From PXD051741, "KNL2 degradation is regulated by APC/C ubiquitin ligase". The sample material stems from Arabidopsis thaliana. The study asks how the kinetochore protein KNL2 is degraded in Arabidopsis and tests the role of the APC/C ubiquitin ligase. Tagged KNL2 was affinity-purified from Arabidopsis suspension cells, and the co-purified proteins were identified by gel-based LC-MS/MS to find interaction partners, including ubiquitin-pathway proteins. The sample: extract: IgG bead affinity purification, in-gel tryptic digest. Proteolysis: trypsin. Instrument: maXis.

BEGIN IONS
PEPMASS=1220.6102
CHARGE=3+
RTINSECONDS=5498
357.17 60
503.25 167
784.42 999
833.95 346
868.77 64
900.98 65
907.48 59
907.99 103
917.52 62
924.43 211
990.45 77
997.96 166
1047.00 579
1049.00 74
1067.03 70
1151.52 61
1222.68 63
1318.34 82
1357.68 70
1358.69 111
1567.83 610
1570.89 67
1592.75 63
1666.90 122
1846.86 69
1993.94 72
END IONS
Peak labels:
b5 503.25
y14++ 784.42
y15++ 833.95
y16++ 907.48
b9 990.45
y14 1567.83
y15 1666.90
b17 1846.86
b18 1993.94
Likeliest peptide: SSLSQPQMMVVSDLDDIFVPLPDDLLVNLSESR 60%